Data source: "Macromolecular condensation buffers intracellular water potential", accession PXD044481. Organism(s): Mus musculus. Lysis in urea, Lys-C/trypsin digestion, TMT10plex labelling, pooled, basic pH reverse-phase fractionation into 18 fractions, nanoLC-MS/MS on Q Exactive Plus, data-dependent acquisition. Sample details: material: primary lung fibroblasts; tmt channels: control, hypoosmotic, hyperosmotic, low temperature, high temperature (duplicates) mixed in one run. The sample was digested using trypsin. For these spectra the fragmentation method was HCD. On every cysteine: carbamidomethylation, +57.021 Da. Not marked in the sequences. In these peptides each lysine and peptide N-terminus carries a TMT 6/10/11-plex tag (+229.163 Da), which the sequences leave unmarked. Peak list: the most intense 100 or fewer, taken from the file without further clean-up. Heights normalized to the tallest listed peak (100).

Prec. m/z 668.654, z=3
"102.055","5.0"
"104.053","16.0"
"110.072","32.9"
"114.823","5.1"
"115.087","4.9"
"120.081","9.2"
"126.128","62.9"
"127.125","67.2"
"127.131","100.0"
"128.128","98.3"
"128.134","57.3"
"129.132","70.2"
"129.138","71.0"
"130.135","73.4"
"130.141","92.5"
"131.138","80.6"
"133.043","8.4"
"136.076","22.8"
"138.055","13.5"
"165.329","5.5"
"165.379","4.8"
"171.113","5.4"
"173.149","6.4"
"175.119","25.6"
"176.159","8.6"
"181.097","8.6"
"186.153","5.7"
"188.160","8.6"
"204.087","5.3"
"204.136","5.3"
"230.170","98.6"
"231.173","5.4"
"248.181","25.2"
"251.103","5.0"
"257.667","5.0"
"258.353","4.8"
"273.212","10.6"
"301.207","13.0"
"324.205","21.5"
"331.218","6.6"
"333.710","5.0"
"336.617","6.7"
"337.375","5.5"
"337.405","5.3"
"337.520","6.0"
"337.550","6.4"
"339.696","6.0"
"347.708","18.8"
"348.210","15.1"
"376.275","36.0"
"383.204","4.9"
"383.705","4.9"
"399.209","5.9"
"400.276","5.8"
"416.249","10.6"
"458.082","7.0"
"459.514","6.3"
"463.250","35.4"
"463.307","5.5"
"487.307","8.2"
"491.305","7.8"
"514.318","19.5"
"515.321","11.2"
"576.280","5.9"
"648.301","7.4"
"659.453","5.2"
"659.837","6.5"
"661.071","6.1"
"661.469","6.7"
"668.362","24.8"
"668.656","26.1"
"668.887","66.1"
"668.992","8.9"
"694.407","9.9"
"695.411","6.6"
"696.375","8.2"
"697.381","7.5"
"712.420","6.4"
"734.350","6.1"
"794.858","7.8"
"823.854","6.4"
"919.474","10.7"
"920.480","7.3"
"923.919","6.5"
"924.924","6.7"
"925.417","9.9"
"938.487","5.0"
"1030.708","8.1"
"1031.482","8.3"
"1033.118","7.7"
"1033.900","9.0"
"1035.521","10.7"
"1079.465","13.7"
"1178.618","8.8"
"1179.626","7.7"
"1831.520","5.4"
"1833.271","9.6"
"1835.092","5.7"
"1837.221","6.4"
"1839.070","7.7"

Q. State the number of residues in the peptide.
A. The peptide is 12 residues long.

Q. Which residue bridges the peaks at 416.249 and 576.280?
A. Observed difference: 160.031. Matching residue: cysteine (C) with carbamidomethylation. Residue mass: 160.031.

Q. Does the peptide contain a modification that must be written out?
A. None.

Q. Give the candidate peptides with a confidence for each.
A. WCGTTEDYDRDK (prob. 99%)

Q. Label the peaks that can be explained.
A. 127.131 -> reporter; 230.170 -> tag ion; 128.128 -> reporter; 130.141 -> reporter; 131.138 -> reporter; 130.135 -> reporter; 129.138 -> reporter; 129.132 -> reporter; 127.125 -> reporter; 126.128 -> reporter; 128.134 -> reporter; 376.275 -> y1; 463.250 -> y5²⁺; 668.656 -> precursor³⁺; 136.076 -> Imm-Y; 324.205 -> y3²⁺; 1079.465 -> b7; 416.249 -> b1; 668.992 -> precursor³⁺ M+1; 133.043 -> Imm-C(cam); 794.858 -> y11²⁺; 491.305 -> y2; 734.350 -> b4; 576.280 -> b2; 231.173 -> tag ion M+1; 102.055 -> Imm-E